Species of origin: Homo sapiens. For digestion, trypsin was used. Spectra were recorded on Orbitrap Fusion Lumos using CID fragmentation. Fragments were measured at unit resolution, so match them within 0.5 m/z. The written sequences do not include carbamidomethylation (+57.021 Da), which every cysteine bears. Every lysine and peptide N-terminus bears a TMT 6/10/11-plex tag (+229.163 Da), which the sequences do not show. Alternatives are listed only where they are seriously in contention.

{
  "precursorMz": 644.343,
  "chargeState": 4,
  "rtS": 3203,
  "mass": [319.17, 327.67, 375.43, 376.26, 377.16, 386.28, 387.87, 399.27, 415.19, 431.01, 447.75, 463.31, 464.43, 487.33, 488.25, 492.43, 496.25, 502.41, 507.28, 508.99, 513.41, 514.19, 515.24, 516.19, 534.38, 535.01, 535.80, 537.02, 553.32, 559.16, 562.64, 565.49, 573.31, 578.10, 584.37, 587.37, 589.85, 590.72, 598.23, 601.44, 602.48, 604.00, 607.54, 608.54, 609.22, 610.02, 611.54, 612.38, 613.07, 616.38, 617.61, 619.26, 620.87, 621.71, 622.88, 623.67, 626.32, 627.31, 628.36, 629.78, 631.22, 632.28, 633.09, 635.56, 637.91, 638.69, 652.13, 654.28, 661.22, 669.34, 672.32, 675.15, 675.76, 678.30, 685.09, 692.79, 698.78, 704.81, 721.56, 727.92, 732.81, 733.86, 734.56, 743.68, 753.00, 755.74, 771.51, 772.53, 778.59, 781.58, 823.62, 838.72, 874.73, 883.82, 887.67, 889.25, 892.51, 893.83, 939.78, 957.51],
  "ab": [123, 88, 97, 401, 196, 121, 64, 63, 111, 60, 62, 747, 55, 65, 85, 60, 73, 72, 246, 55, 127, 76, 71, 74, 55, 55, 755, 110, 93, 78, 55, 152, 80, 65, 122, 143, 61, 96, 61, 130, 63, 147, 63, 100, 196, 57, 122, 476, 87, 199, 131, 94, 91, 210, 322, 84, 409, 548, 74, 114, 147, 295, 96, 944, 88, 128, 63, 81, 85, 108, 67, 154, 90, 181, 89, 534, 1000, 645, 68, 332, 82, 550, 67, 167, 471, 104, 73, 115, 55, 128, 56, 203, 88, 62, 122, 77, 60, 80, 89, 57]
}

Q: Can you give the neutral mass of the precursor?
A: 2573.343 Da, the result of (m/z minus 1.00728) times 4.

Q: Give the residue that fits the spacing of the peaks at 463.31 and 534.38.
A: The separation is 71.07, consistent with alanine (A) at residue mass 71.04.

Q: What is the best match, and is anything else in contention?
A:
  NAVASVQNGPGGGPSSSSIGSASK (99%)

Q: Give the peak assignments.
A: y1 (376.26), b2 (415.19), y2 (463.31), y2 13C (464.43), y3 (534.38), b5 (672.32), y13(2+) (675.76), y5 (678.30), y14(2+) (704.81), y15(2+) (753.00), b6 (771.51), y16(2+) (781.58), y17(2+) (838.72)

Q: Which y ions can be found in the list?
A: y1, y2, y3, y5, y13, y14, y15, y16 and y17.

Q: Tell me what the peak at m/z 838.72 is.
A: It is y17(2+) at m/z 838.72: the last 17 residues (NGPGGGPSSSSIGSASK), charge 2+.